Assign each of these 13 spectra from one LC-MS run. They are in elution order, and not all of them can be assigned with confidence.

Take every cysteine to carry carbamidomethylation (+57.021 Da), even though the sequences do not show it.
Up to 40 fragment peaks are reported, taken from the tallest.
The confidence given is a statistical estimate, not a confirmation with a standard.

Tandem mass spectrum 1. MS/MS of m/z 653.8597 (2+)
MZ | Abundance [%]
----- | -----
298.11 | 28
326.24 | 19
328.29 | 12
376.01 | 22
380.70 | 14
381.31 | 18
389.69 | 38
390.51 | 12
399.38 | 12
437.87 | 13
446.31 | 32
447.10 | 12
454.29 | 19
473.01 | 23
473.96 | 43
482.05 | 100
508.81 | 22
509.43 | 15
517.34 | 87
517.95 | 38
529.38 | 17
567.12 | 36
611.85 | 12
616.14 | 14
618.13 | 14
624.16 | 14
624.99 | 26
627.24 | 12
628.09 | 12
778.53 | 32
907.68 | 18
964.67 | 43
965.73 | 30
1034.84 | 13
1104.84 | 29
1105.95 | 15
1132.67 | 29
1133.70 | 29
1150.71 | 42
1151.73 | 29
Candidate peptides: {"RWGPGSHLAAVR": "confident, 99%"}
Formula: C58H91N21O14; Bond coverage: 8 of 11
Interpreted peaks:
mz,ion
326.24,b2-NH3
328.29,y3-NH3
389.69,b7(2+)
399.38,y4-NH3
446.31,b8(2+)
454.29,y9(2+)
482.05,b9(2+)
517.34,b10(2+)
529.38,y5
567.12,b11(2+) or y11-H2O(2+)
778.53,b7
907.68,y9
964.67,y10
965.73,y10 iso1
1132.67,b11
1133.70,y11-NH3
1150.71,y11
1151.73,y11 iso1

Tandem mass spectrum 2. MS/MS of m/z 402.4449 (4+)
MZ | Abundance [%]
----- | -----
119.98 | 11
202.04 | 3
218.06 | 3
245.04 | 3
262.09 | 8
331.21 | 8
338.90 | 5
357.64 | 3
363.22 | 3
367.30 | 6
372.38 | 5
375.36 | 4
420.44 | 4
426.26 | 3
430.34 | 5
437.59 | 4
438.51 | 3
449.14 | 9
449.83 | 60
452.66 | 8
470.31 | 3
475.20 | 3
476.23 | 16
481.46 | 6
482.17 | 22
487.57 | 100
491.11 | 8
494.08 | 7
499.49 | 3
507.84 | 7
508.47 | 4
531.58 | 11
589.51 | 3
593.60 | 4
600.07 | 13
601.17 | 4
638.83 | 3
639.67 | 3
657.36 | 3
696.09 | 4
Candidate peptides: {"FNFHGNCHYVLAK": "confident, 99%"}
Formula: C74H103N21O18S; Bond coverage: 6 of 12
Interpreted peaks:
mz,ion
119.98,imm F
218.06,y2
245.04,b2-NH3
262.09,b2
331.21,y3
487.57,y12(3+) or b12(3+)
507.84,b8(2+)
531.58,y9(2+)
600.07,y10(2+)
638.83,b10(2+)

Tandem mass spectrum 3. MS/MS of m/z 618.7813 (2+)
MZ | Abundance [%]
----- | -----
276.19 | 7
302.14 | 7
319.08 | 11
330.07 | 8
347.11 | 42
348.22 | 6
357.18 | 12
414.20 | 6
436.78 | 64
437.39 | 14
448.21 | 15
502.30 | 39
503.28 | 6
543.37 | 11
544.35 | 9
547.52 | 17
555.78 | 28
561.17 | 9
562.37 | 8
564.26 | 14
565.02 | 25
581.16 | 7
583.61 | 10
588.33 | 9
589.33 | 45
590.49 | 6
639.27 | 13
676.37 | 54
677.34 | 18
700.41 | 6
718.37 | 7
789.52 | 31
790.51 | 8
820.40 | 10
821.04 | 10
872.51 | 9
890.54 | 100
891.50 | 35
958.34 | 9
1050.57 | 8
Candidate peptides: {"WCTISSPEEK": "confident, 99%"}
Formula: C53H81N13O19S; Bond coverage: 7 of 9
Interpreted peaks:
mz,ion
276.19,y2
319.08,a2
347.11,b2
436.78,y8-H2O(2+)
448.21,b3
502.30,y4
503.28,y4 iso1
543.37,b4-H2O
561.17,b4
589.33,y5
590.49,y5 iso1
676.37,y6
677.34,y6 iso1
718.37,b6-NH3
789.52,y7
790.51,y7 iso1
872.51,y8-H2O
890.54,y8
891.50,y8 iso1
1050.57,y9

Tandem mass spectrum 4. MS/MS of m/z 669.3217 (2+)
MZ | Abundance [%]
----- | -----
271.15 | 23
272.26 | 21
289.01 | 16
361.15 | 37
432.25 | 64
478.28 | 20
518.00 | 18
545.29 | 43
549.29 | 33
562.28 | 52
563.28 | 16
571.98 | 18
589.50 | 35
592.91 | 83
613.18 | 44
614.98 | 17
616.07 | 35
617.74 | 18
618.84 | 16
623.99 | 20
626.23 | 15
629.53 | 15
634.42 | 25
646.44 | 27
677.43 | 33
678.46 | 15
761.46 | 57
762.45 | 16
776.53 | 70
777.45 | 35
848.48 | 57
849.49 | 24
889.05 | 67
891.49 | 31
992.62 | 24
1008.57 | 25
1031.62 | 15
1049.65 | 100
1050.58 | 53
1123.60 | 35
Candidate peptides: {"LTDCSDTIASVR": "confident, 99%"}
Formula: C53H92N16O22S; Bond coverage: 8 of 11; Protein: Olfactomedin-like protein 3 (OLFML3, Q25C36)
Interpreted peaks:
mz,ion
361.15,y3
432.25,y4
545.29,y5
549.29,a5
562.28,y10(2+)
646.44,y6
761.46,y7
762.45,y7 iso1
848.48,y8
849.49,y8 iso1
1008.57,y9
1123.60,y10

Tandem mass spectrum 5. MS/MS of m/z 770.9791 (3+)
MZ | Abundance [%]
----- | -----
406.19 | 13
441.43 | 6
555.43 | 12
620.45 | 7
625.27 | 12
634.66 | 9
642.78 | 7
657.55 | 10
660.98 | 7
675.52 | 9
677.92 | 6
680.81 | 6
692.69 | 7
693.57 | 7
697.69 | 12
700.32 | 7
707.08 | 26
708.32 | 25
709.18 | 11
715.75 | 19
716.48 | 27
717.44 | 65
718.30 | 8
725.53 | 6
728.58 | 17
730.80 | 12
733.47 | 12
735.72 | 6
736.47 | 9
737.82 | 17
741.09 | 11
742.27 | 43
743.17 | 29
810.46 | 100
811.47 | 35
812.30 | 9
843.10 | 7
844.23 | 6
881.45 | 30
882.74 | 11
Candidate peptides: {"ECHCTYEGETYAPGTSFSSK": "probable, 90%"}
Formula: C97H139N25O37S2; Bond coverage: 5 of 19; Protein: VWFD domain-containing protein (MUC5ACL, A0A8V0ZTK4)
Interpreted peaks:
mz,ion
441.43,y9(2+)
555.43,y5
625.27,b10-H2O(2+)
634.66,b10(2+)
715.75,b11(2+)
730.80,y14(2+)
742.27,b12-H2O(2+)
810.46,y8
811.47,y8 iso1
881.45,y9

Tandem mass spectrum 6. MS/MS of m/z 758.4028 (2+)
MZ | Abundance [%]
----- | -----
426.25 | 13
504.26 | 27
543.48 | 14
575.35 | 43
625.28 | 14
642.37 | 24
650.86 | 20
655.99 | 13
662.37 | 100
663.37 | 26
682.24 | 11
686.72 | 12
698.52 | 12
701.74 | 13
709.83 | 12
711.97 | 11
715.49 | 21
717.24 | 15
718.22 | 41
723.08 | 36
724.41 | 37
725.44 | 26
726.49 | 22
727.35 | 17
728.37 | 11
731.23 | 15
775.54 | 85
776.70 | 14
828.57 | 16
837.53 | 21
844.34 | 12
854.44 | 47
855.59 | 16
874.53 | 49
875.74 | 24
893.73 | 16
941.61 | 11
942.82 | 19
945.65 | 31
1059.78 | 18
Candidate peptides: {"VVEENAVLSADTLR": "confident, 99%"}
Formula: C64H110N18O24; Bond coverage: 7 of 13; Protein: Protein tweety homolog (TTYH3, A0A8V0Z5R3)
Interpreted peaks:
mz,ion
504.26,y4
575.35,y5
625.28,b6-NH3
642.37,b6
662.37,y6
663.37,y6 iso1
724.41,b7-NH3
775.54,y7
776.70,y7 iso1
837.53,b8-NH3
854.44,b8
855.59,b8 iso1
874.53,y8
941.61,b9
945.65,y9
1059.78,y10

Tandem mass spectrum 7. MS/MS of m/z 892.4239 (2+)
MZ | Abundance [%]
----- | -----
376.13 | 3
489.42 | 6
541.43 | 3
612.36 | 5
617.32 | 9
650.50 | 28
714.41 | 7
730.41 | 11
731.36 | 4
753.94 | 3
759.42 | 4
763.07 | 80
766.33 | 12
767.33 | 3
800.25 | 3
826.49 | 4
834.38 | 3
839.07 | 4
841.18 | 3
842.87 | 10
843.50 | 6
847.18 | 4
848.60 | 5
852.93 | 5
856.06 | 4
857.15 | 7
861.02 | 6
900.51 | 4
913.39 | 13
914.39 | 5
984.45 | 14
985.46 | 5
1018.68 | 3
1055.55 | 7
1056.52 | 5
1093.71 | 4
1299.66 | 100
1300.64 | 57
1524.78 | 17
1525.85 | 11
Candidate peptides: {"VCPKPFAAFGTCSWR": "confident, 99%"}
Formula: C81H118N22O20S2; Bond coverage: 8 of 14
Interpreted peaks:
mz,ion
650.50,y11(2+)
714.41,y12(2+)
753.94,y13-H2O(2+)
763.07,y13(2+)
766.33,y6
767.33,y6 iso1
842.87,y14(2+)
913.39,y7
914.39,y7 iso1
984.45,y8
985.46,y8 iso1
1018.68,b9
1055.55,y9
1056.52,y9 iso1
1299.66,y11
1300.64,y11 iso1
1524.78,y13
1525.85,y13 iso1

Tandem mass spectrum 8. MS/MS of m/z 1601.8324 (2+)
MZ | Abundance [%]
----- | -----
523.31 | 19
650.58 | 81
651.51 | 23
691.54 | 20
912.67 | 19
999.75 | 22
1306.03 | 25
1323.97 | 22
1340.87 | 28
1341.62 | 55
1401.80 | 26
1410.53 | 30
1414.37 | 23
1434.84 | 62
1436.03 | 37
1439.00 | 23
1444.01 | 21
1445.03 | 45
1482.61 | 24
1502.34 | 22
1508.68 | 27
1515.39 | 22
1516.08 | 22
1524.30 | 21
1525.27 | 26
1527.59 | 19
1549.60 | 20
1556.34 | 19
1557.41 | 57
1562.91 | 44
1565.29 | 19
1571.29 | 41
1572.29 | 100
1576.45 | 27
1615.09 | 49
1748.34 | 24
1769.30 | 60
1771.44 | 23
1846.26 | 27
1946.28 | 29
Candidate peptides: {"AVAGSHPVAVQCQEAQLVVTVHRDLFGTGR": "possible, 60%"}
Interpreted peaks:
mz,ion
523.31,b6
650.58,y6
651.51,y6 iso1
691.54,a8
999.75,b11-H2O
1306.03,b13
1340.87,y24(2+) or y12-NH3
1434.84,b14
1436.03,b14 iso1
1439.00,y13-H2O
1444.01,y26-H2O(2+)
1769.30,y16
1846.26,b18

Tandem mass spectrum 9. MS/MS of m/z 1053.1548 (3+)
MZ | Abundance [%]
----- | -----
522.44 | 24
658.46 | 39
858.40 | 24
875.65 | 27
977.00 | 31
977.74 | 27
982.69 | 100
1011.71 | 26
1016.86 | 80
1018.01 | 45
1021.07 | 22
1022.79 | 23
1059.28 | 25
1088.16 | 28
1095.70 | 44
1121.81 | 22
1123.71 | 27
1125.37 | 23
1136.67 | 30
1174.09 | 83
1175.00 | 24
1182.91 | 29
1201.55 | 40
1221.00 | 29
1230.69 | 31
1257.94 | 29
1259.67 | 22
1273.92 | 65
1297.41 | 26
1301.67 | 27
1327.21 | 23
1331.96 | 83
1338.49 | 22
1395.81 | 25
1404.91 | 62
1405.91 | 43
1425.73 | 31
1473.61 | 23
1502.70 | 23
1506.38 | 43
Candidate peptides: {"VLHFDSITGAGSTTDSQCGSSEYVHNLFK": "probable, 90%"}
Formula: C136H205N37O48S; Bond coverage: 8 of 28
Interpreted peaks:
mz,ion
658.46,y5
982.69,y27(3+)
1011.71,b20(2+)
1059.28,y19(2+)
1136.67,y9
1273.92,y24(2+)
1395.81,y26-H2O(2+)
1404.91,y26(2+)
1473.61,y27(2+)
1502.70,b15
1506.38,b28(2+)

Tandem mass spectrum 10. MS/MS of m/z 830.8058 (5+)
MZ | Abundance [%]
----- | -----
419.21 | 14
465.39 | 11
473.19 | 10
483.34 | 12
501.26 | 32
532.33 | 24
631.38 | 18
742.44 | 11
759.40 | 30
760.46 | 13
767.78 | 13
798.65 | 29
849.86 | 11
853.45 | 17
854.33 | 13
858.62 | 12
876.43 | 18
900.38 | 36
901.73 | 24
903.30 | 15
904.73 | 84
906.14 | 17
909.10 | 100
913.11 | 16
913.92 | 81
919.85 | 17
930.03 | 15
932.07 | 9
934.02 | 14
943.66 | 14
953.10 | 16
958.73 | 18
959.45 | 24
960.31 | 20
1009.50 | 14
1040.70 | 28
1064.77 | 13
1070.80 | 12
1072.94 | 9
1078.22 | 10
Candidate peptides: {"LASTQPGCQPTQTTDAFVLFHFPVTQCGTTVQVIEDR": "probable, 90%"}
Formula: C181H281N49O59S2; Bond coverage: 7 of 36; Protein: Zona pellucida glycoprotein 1 (ZP1, A0A8V0Z7G6)
Interpreted peaks:
mz,ion
419.21,y3
483.34,b5-H2O
501.26,b5
532.33,y4
631.38,y5
742.44,y6-NH3
759.40,y6
760.46,y6 iso1
858.62,y7
943.66,b18-H2O(2+) or b9
959.45,y8

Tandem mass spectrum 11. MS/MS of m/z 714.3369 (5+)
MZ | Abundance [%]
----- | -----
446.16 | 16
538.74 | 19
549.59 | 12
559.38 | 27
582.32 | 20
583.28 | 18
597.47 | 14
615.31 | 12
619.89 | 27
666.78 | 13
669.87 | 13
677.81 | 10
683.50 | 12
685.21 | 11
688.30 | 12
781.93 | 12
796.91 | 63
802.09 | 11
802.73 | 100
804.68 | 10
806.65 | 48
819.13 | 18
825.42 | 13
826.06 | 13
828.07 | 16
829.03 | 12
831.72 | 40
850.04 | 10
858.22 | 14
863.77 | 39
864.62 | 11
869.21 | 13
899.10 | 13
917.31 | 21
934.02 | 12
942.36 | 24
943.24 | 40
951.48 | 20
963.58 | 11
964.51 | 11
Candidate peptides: {"LFVDSCVAALSPDGDSSPHYAIIDFNGCLVDGR": "possible, 60%"}
Interpreted peaks:
mz,ion
446.16,y4
559.38,y5
802.73,y22(3+)
831.72,y23(3+)
963.58,b9

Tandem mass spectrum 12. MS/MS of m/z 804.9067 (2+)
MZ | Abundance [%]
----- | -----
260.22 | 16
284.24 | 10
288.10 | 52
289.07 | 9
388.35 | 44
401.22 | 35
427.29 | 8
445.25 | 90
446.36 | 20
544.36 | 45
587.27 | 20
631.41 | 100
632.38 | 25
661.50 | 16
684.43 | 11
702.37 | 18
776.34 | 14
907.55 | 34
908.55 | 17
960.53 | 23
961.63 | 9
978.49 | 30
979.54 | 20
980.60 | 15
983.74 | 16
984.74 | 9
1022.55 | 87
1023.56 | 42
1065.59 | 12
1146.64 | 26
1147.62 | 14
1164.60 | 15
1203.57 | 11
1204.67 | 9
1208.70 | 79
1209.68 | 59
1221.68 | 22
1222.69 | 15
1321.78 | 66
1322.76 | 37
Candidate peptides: {"TWLWDLYSVGPSGK": "confident, 99%"}
Formula: C77H109N17O21; Bond coverage: 8 of 13; Protein: Alpha-2-macroglobulin like 1 (A2ML1, A0A8V0ZQ48)
Interpreted peaks:
mz,ion
260.22,a2
288.10,b2
388.35,y4
401.22,b3
427.29,y5-H2O
445.25,y5
446.36,y5 iso1
544.36,y6
587.27,b4
631.41,y7
632.38,y7 iso1
661.50,y12(2+)
684.43,b5-H2O
702.37,b5
776.34,y8-H2O
907.55,y9
908.55,y9 iso1
960.53,b7-H2O
961.63,b7-H2O iso1
978.49,b7
979.54,b7 iso1
1022.55,y10
1023.56,y10 iso1
1065.59,b8
1146.64,b9-H2O
1147.62,b9-H2O iso1
1164.60,b9
1203.57,b10-H2O
1204.67,b10-H2O iso1
1208.70,y11
1209.68,y11 iso1
1221.68,b10
1222.69,b10 iso1
1321.78,y12
1322.76,y12 iso1

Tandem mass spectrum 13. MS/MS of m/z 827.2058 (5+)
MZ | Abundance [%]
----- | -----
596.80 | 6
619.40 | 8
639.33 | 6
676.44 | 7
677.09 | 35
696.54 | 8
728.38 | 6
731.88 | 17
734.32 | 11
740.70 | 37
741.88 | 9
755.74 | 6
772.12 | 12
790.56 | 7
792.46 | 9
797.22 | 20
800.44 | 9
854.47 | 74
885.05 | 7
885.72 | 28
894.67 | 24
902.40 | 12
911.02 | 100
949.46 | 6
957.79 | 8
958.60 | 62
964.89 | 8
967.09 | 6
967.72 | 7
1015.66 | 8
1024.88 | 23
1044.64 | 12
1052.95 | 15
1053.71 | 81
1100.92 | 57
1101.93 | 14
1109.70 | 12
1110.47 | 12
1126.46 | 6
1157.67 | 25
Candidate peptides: {"LM[+15.9949]SDDWSTERPFTGFQLGDILNIQAEVSTENHVPLR": "possible, 60%"}
Interpreted peaks:
mz,ion
619.40,b10(2+)
676.44,y12(2+)
797.22,y14(2+)
967.09,y17(2+)
1015.66,y18-H2O(2+)
1024.88,y18(2+)
1052.95,y19(2+)
1100.92,b19(2+)
1109.70,y20(2+)

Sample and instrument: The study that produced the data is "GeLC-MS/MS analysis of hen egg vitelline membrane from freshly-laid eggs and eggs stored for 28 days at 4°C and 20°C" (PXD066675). The sample is from Gallus gallus. The study asks how the proteome of the hen egg vitelline membrane changes during 28 days of egg storage at 4 °C and at 20 °C. Membranes from freshly laid eggs and from stored eggs were pooled (six pools of four eggs per condition) and analysed by label-free GeLC-MS/MS in technical triplicate. Sample details: strain: Lohmann Tradition laying hens; material: egg vitelline membrane; time: 28 days storage; treatment: storage at 20 °C. Proteolysis was carried out with trypsin. What were the spectra measured on? LTQ Orbitrap Velos. Fragment masses are of low resolution, good to about 0.5 m/z.